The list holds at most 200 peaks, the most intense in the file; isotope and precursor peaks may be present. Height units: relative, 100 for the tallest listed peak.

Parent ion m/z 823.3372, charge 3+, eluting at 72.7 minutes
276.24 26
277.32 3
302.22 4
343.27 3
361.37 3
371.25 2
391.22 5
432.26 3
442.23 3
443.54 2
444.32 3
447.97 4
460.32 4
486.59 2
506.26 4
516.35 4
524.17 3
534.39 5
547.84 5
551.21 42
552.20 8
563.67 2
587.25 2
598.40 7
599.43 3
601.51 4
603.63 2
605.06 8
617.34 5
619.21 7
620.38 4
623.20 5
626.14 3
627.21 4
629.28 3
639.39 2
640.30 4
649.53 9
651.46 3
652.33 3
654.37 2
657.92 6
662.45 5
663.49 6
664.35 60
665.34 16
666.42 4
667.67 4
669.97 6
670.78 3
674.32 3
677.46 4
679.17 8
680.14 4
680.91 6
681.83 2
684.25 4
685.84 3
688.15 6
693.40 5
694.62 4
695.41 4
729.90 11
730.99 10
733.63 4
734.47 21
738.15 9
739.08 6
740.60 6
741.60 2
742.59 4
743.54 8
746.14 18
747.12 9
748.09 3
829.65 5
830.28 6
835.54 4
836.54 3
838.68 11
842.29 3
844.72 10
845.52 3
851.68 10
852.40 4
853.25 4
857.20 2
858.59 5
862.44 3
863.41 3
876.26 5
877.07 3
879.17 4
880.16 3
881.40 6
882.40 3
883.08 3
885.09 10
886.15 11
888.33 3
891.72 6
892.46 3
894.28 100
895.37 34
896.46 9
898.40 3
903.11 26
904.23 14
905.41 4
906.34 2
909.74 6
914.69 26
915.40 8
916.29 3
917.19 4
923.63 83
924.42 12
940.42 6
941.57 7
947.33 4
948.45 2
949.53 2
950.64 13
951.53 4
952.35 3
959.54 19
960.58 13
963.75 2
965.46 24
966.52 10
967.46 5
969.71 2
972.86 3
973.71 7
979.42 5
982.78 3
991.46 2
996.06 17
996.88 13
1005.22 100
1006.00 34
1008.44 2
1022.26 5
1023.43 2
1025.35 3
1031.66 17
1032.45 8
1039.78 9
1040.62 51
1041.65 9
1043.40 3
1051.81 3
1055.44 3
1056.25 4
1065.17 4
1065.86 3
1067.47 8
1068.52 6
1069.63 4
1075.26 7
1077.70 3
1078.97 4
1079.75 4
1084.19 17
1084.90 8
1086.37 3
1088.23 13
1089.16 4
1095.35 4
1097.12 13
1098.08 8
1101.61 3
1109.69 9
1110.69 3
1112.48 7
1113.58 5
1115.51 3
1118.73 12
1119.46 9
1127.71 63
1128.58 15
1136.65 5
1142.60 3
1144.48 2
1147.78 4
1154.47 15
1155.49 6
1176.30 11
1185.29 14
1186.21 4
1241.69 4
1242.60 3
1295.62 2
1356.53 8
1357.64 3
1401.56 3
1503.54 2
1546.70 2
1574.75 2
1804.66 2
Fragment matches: 391.22 (y3 +DTR); 551.21 (y4 +C[Carbamidomethyl]); 664.35 (y5 +I); 894.28 (y7 +TE); 965.46 (y8 +A); 1112.48 (y9 +M[Oxidation]); 1401.56 (y12 +SSD); 851.68 (y14++ +HY); 923.63 (y16++ +GS); 1005.22 (y17++ +Y); 1040.62 (y18++ +A); 1084.19 (y19++ +S); 1127.71 (y20++ +S); 1185.29 (y21++ +D); 302.22 (b3 +VDS); 623.20 (b6 +SAY); 1067.47 (b10); 1154.47 (b11 +S); 1356.53 (b13 +SD); 1503.54 (b14 +M[Oxidation]); 838.68 (b16++ +AT); 1804.66 (b17 +E); 903.11 (b17++); 959.54 (b18++ +I); 1097.12 (b20++ +C[Carbamidomethyl]D); 996.06 (y17-H2O++); 1031.66 (y18-H2O++); 442.23 (b5-H2O); 743.54 (b14-H2O++); 950.64 (b18-H2O++); 276.24 (y2 or y4++); 552.20 (y4 M+1); 665.34 (y5 M+1); 895.37 (y7 M+1); 966.52 (y8 M+1); 1068.52 (b10 M+1); 1113.58 (y9 M+1); 1155.49 (b11 M+1); 1357.64 (b13 M+1)
Peptide matches: {"VDSSAYGSHYSSDM[Oxidation]ATEIC[Carbamidomethyl]DTR": "99%"}
Chemical formula: C99H150N28O42S2; Theoretical neutral mass: 2466.9904 Da; Precursor error: -0.2 ppm; Intensity explained: 50%; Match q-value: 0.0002; Source protein: Uncharacterized protein (Bd2483, Q6MKC1); Protein positions: 154-175; Neutral mass: 2466.990 Da; Stretches of unproven order: G7-S8, H9-Y10, S12-D13, T21-R22

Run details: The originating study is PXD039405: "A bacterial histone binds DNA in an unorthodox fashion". Sample details: organism: Bdellovibrio bacteriovorus; material: cells; extract: sucrose gradient top fraction (soluble cytosolic proteins); method: LTQ Orbitrap Velos, CID, 120 min stepped gradient. Protease for the digest: trypsin. Fragmentation was done with CID. Fragment masses are of low resolution, good to about 0.5 m/z.